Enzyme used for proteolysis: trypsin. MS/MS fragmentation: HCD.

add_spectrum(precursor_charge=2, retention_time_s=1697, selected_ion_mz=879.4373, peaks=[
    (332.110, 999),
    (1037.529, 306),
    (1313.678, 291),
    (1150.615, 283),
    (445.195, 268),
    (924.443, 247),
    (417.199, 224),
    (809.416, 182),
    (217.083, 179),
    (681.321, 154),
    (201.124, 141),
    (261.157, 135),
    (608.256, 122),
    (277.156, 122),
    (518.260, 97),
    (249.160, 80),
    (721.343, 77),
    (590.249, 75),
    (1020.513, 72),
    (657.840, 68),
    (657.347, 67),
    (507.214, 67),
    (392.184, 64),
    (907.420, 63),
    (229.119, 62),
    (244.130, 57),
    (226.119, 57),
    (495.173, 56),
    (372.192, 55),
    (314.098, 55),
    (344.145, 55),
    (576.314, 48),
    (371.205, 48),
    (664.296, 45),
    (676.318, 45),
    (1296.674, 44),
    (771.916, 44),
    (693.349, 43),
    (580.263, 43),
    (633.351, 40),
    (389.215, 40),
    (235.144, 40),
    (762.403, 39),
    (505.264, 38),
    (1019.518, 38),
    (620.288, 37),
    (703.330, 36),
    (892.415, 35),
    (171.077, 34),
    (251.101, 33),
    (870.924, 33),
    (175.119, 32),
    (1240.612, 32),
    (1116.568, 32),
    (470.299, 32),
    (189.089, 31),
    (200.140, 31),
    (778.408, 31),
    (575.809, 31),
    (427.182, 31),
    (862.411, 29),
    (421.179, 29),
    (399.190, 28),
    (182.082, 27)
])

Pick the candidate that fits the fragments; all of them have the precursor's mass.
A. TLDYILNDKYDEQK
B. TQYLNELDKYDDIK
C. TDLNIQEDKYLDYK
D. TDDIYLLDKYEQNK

The answer is D, TDDIYLLDKYEQNK. Series b and y, matched ions: 0 for A, 1 for B, 2 for C and 17 for D.

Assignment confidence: 99%
Ions assigned: 189.089 -> a2; 201.124 -> internal DI-CO; 217.083 -> b2; 229.119 -> internal DI; 244.130 -> y2-NH3; 249.160 -> internal IY-CO; 261.157 -> y2; 277.156 -> internal IY; 314.098 -> b3-H2O; 332.110 -> b3; 344.145 -> internal DDI; 371.205 -> y3-H2O; 372.192 -> y3-NH3; 389.215 -> y3; 392.184 -> internal DIY; 417.199 -> a4; 427.182 -> b4-H2O; 445.195 -> b4; 470.299 -> internal LLDK; 505.264 -> internal DIYL; 507.214 -> internal DDIY; 518.260 -> y4; 575.809 -> y9²⁺; 580.263 -> a5; 590.249 -> b5-H2O; 608.256 -> b5; 657.347 -> y10²⁺; 664.296 -> y5-NH3; 681.321 -> y5; 693.349 -> a6; 703.330 -> b6-H2O; 721.343 -> b6; 809.416 -> y6; 870.924 -> precursor-NH3²⁺; 907.420 -> y7-NH3; 924.443 -> y7; 1019.518 -> y8-H2O; 1037.529 -> y8; 1150.615 -> y9; 1240.612 -> b10; 1313.678 -> y10